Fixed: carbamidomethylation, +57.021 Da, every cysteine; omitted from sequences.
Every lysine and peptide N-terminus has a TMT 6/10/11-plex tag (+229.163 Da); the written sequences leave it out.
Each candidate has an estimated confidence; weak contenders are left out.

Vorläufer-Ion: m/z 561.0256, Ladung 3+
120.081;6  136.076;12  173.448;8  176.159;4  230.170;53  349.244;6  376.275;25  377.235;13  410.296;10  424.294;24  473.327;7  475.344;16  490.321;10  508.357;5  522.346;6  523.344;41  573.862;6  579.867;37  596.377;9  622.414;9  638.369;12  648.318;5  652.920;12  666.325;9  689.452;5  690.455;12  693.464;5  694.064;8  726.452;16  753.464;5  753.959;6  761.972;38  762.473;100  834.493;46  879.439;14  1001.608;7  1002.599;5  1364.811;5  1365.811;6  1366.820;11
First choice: FLKPVN[Deamidated]FK
Assignment confidence: firm
Chemical formula: C74[13C]12H136N13[15N]3O17; Error: -2.0 ppm; Bond coverage: 6 of 7; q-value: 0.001; Neutral mass: 1680.055 Da; Residues the ladder does not order: P4-V5
Peak assignments:
120.08 immonium F
230.17 whole tag
349.24 a1
376.28 y1
377.24 b1
424.29 b3++
490.32 b2
523.34 y2
579.87 b6++
596.38 y6++
638.37 y3
652.92 y7++
834.49 y5

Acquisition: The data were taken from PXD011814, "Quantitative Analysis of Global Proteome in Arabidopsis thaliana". The sample under study is from Arabidopsis thaliana. Protease: trypsin. The instrument in this experiment was Q Exactive; ions were fragmented by HCD.